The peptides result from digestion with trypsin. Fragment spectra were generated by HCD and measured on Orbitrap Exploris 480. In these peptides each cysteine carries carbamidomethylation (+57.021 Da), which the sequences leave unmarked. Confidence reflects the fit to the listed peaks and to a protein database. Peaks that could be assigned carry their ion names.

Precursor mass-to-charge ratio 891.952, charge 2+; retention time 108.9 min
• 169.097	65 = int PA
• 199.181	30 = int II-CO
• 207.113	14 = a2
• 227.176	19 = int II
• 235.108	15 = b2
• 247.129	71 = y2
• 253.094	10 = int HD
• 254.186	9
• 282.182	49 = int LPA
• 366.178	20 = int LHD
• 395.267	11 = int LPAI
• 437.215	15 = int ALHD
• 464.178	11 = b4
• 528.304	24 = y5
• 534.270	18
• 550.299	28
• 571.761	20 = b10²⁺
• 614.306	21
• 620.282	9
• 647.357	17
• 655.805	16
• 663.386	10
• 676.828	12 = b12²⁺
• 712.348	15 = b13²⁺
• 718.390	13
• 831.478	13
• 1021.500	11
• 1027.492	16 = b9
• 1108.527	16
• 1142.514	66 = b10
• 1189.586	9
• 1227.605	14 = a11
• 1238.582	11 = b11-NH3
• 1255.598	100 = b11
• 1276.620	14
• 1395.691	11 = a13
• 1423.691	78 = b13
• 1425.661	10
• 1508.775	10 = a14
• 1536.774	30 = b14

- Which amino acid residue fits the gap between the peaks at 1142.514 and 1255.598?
  Gap: 113.084 | Match: leucine or isoleucine (L/I) | Residue mass: 113.084

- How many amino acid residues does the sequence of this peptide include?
  Residues: 16.

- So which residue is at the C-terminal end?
  D (aspartate).

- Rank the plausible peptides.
  1. FSNDEIALHDLPAIID - very high, 99%

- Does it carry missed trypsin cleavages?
  Missed sites: 0.

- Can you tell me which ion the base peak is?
  mz=1255.598; ion=b11; description=the first 11 residues (FSNDEIALHDL), charge 1+

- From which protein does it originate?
  Egg-specific protein (693022, Q17219), residues 296 to 311.